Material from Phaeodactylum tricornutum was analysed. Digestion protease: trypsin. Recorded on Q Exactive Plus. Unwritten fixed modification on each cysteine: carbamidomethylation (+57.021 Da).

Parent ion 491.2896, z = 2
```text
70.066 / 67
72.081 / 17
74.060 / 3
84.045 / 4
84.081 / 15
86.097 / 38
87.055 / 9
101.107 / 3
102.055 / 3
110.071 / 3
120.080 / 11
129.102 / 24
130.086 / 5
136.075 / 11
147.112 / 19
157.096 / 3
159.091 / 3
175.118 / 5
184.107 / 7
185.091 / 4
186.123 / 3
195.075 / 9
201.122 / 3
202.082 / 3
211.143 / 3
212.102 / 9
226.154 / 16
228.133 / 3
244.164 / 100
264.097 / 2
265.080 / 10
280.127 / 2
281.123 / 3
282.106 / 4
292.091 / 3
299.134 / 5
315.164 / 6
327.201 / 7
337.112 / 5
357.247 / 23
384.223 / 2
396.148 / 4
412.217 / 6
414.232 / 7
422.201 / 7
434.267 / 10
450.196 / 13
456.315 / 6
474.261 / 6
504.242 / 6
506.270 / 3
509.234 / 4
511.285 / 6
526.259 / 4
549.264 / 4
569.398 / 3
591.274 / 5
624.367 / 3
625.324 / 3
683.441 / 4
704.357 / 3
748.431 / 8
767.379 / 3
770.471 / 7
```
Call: NPSNLVIPK [very high, 99%]
Mods: none
Monoisotopic mass: 980.5655 Da
Cleavages seen: 8 of 8
Protein match: NAD(P)-binding domain-containing protein (PHATRDRAFT_42659, B7FP35)
Residues: 75-83
Species: Phaeodactylum tricornutum
Residues the ladder does not order: none
Peak labels: 70.07 = immonium P; 72.08 = immonium V; 84.08 = immonium K-NH3; 86.10 = immonium L/I; 87.06 = a1; 101.11 = immonium K; 129.10 = y1-H2O; 130.09 = y1-NH3; 147.11 = y1; 157.10 = int(PS-CO); 184.11 = a2; 185.09 = int(PS); 195.08 = b2-NH3; 202.08 = int(SN); 211.14 = int(IP); 212.10 = b2; 226.15 = y2-H2O; 228.13 = int(NL); 244.16 = y2; 281.12 = b3-H2O; 282.11 = b3-NH3; 299.13 = b3; 315.16 = int(SNL); 327.20 = int(NLV); 357.25 = y3; 396.15 = b4-NH3; 412.22 = int(PSNL); 414.23 = int(SNLV); 434.27 = y8²⁺; 456.32 = y4; 509.23 = b5-NH3; 511.29 = int(PSNLV); 526.26 = b5; 569.40 = y5; 624.37 = int(PSNLVI); 625.32 = b6; 683.44 = y6; 770.47 = y7